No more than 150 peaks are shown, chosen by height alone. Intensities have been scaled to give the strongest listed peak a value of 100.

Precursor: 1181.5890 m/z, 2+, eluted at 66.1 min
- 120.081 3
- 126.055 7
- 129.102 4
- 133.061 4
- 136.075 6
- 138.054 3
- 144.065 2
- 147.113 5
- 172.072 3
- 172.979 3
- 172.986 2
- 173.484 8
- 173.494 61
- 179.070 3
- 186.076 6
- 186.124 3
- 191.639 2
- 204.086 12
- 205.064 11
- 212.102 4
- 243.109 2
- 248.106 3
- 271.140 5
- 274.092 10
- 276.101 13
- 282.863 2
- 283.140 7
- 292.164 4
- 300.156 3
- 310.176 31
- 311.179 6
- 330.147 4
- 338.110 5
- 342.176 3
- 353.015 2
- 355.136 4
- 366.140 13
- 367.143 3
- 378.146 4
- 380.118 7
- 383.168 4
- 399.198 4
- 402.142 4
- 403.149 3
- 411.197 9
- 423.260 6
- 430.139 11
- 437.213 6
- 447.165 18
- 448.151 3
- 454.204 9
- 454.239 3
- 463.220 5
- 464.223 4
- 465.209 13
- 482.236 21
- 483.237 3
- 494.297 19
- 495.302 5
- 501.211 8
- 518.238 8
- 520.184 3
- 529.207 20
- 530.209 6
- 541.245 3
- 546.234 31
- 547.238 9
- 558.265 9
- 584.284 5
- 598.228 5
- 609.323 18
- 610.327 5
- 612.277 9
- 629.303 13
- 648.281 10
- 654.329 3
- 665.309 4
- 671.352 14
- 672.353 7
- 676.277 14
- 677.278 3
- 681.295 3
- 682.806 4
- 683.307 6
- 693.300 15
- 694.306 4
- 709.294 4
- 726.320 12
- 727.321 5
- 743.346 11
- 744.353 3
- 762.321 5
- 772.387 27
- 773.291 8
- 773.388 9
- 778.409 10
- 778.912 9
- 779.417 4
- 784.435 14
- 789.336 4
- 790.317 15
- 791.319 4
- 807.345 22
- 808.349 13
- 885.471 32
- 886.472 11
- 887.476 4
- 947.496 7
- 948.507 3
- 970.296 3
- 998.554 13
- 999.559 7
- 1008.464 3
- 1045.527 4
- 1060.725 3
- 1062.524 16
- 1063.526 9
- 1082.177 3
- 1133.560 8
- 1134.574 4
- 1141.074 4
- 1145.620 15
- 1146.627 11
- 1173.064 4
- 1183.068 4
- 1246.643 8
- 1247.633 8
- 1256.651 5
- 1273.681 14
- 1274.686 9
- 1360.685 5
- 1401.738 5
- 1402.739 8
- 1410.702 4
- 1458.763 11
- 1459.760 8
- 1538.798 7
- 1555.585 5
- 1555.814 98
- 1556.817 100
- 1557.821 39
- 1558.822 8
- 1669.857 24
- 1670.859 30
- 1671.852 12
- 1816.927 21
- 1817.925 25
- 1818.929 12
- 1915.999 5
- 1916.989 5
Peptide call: M[Oxidation]GAGNVFNPGQQFILYDAIYK (confident)
Mods: oxidation on M1
Molecular formula: C109H160N26O31S
Mass error: +7.2 ppm
Matched intensity: 71%
Bond coverage: 18 of 20
Observed mass: 2361.163 Da
Matched peaks: 147.11: y_1; 310.18: y_2; 423.26: y_3; 494.30: y_4; 609.32: y_5; 772.39: y_6; 885.47: y_7; 998.55: y_8; 1145.62: y_9; 1273.68: y_10; 1401.74: y_11; 1458.76: y_12; 1555.81: y_13; 778.41: y_13^2+; 1669.86: y_14; 1816.93: y_15; 1916.00: y_16; 205.06: b_2; 276.10: b_3; 447.17: b_5; 546.23: b_6; 693.30: b_7; 807.35: b_8; 129.10: y_1-18; 292.16: y_2-18; 1256.65: y_10-17; 1538.80: y_13-17; 212.10: b_3-64; 383.17: b_5-64; 430.14: b_5-17; 482.24: b_6-64; 529.21: b_6-17; 629.30: b_7-64; 676.28: b_7-17; 743.35: b_8-64; 789.34: b_8-18; 790.32: b_8-17; 248.11: a_3; 518.24: a_6; 665.31: a_7; 1173.06: parent-17^2+; 172.07: GN internal; 243.11: AGN internal; 271.14: GNV internal; 283.14: PGQ internal; 300.16: DAI internal; 342.18: AGNV internal; 411.20: PGQQ internal; 463.22: LYDA internal; 558.27: PGQQF internal; 671.35: PGQQFI internal; 120.08: imm(F); 136.08: imm(Y); 311.18: y_2 isotope; 483.24: b_6-64 isotope; 495.30: y_4 isotope; 530.21: b_6-17 isotope; 547.24: b_6 isotope; 610.33: y_5 isotope; 672.35: PGQQFI internal isotope; 677.28: b_7-17 isotope; 694.31: b_7 isotope; 744.35: b_8-64 isotope; 773.39: y_6 isotope; 778.91: y_13^2+ isotope; 779.42: y_13^2+ 2nd isotope; 791.32: b_8-17 isotope; 808.35: b_8 isotope; 886.47: y_7 isotope; 887.48: y_7 2nd isotope; 999.56: y_8 isotope; 1146.63: y_9 isotope; 1274.69: y_10 isotope; 1402.74: y_11 isotope; 1459.76: y_12 isotope; 1556.82: y_13 isotope; 1557.82: y_13 2nd isotope; 1558.82: y_13 3rd isotope; 1670.86: y_14 isotope; 1671.85: y_14 2nd isotope; 1817.93: y_15 isotope; 1818.93: y_15 2nd isotope; 1916.99: y_16 isotope

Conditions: Proteins were subjected to digestion with trypsin. Precursors were fragmented using HCD; instrument: Orbitrap Fusion.